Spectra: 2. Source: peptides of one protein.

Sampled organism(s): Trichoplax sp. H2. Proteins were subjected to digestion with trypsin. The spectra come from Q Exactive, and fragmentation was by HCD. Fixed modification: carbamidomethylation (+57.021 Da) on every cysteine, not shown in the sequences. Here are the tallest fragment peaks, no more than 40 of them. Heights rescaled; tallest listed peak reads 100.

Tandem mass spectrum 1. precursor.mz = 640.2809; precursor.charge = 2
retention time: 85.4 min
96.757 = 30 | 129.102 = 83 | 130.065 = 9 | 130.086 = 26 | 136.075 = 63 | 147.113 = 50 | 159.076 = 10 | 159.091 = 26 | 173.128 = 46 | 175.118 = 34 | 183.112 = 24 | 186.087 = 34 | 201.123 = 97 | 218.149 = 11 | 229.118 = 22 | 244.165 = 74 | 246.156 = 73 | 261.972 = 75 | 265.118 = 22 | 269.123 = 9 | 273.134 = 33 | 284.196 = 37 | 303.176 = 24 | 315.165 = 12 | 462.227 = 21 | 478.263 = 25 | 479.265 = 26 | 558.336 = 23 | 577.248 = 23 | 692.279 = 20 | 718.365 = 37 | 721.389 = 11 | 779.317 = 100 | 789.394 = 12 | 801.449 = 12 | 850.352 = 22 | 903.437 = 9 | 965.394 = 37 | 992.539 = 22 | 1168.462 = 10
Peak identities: y7 = 779.317, b2 = 201.123, y2 = 246.156, a2 = 173.128, y8 = 965.394, y1 = 175.118, W immonium = 159.091, b2-18 = 183.112, y4 = 462.227, y6 = 692.279, b3 = 315.165
Peptide call: LSNWSDDTDAR (very strong)

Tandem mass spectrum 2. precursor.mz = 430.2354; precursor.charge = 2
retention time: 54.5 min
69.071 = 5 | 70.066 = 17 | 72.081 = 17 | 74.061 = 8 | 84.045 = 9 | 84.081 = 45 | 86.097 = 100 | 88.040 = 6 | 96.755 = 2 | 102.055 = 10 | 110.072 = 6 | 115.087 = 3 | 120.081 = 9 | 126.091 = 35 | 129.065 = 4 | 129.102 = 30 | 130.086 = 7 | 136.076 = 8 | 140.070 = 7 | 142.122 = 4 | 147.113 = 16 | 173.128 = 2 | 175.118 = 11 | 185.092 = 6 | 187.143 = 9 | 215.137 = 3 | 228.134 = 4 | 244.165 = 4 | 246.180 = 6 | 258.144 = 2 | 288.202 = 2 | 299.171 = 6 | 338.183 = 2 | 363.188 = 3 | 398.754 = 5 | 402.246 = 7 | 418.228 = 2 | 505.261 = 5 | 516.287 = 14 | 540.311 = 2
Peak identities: L/I immonium = 86.097, y4 = 516.287, y1 = 175.118, a1 = 102.055, E-18 immonium = 84.045, T immonium = 74.061, y3 = 402.246, y2 = 288.202
Peptide call: ETINNIR (strong)

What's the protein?
Pyruvate kinase (TRIADDRAFT_35480, B3RNS0, Trichoplax adhaerens).

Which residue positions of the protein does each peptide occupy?
ETINNIR (46-52), LSNWSDDTDAR (435-445).

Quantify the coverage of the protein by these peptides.
Covered residues: 18/486 (4%).